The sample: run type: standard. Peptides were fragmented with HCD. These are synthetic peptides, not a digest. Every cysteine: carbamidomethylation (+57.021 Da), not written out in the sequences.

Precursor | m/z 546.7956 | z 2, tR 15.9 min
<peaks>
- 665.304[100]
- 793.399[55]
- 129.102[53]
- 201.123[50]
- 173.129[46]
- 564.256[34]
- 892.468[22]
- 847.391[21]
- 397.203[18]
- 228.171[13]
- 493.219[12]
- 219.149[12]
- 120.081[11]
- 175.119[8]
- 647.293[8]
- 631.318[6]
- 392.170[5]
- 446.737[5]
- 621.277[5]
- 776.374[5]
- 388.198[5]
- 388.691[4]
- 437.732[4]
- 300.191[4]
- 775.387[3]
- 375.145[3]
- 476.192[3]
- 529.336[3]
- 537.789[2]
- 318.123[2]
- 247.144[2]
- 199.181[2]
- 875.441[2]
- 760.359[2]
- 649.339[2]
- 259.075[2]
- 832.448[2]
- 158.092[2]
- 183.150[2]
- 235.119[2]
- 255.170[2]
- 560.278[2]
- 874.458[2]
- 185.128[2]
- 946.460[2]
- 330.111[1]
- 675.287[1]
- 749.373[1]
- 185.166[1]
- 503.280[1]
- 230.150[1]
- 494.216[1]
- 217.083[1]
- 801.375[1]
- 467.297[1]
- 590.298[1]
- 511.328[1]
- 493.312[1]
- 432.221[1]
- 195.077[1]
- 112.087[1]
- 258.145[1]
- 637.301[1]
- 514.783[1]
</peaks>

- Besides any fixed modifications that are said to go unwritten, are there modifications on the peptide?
  No, none to report.

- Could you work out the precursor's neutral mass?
  It comes to 1091.577 Da, via (m/z − 1.00728) × 2.

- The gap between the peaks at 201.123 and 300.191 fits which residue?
  Between the peaks lies a gap of 99.068, matching valine (V), for which the residue mass is 99.068.

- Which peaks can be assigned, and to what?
  175.119: y1 +R
392.170: y3 +GC
493.219: y4 +T
564.256: y5 +A
665.304: y6 +T
793.399: y7 +K
397.203: y7(2+)
892.468: y8 +V
446.737: y8(2+)
503.280: y9(2+) +L
201.123: b2 +SL
300.191: b3 +V
529.336: b5 +KT
158.092: y1-NH3
318.123: y2-NH3
375.145: y3-NH3
476.192: y4-NH3
647.293: y6-H2O
775.387: y7-H2O
776.374: y7-NH3
388.198: y7-H2O(2+)
388.691: y7-NH3(2+)
874.458: y8-H2O
875.441: y8-NH3
437.732: y8-H2O(2+)
511.328: b5-H2O
173.129: a2
537.789: prec-H2O(2+)
228.171: internal-VK
230.150: internal-KT
112.087: Imm-R-NH3

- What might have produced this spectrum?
  SLVKTATGCR
Assignment confidence: 0.99
Close rivals: none close